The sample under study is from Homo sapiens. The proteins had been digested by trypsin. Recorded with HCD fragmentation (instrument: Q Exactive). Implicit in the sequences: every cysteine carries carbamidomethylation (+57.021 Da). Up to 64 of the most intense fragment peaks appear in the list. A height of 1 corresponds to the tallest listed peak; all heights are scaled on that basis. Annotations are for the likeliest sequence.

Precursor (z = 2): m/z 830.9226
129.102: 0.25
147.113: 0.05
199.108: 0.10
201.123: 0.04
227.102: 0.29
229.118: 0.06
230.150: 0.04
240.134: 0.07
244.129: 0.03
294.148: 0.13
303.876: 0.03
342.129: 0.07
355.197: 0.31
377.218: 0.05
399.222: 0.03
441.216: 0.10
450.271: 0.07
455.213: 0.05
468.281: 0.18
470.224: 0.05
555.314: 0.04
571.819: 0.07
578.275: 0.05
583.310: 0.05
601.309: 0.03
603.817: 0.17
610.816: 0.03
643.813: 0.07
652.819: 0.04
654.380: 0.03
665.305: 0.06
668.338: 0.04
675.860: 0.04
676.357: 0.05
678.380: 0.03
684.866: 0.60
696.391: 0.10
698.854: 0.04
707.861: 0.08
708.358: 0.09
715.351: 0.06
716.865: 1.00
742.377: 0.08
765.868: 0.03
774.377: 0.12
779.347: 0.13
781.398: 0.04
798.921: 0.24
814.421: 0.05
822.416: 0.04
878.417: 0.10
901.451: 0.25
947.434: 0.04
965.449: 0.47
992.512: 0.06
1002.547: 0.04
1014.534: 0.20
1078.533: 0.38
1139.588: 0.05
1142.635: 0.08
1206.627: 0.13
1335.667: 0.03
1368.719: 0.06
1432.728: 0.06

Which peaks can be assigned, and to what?
129.102 is y1-H2O, 147.113 is y1, 199.108 is internal PE-CO, 201.123 is a2, 227.102 is internal PE, 229.118 is b2, 230.150 is y2-CH4SO, 294.148 is y2, 342.129 is internal DPE, 355.197 is internal PEK, 377.218 is y3-CH4SO, 441.216 is y3, 455.213 is b4, 468.281 is internal PEKL, 470.224 is internal DPEK, 555.314 is a5, 571.819 is y10-CH4SO++, 578.275 is y4, 583.310 is b5, 601.309 is y5-CH4SO, 603.817 is y10++, 610.816 is b11++, 654.380 is internal PEKLSV, 665.305 is y5, 668.338 is y11++, 678.380 is b6-H2O, 684.866 is y12-CH4SO++, 696.391 is b6, 707.861 is y12-H2O++, 708.358 is y12-NH3++, 715.351 is y6-CH4SO, 716.865 is y12++, 742.377 is y13-CH4SO++, 765.868 is y13-NH3++, 774.377 is y13++, 779.347 is y6, 798.921 is precursor-CH4SO++, 814.421 is y7-CH4SO, 878.417 is y7, 901.451 is y8-CH4SO, 947.434 is y8-H2O, 965.449 is y8, 1014.534 is y9-CH4SO, 1078.533 is y9, 1142.635 is y10-CH4SO, 1206.627 is y10, 1335.667 is y11, 1368.719 is y12-CH4SO, 1432.728 is y12

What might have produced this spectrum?
#1 IDPEKLSVNSHFM(+15.99)K	very high, 99%

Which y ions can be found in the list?
y1, y2, y3, y4, y5, y6, y7, y8, y9, y10, y11, y12 and y13.

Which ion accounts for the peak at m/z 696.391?
The peak at m/z 696.391 belongs to b6, i.e. the first 6 residues (IDPEKL), charge 1+.

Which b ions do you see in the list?
b2, b4, b5, b6 and b11.

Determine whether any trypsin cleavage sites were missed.
The number of missed sites is 1: after K5.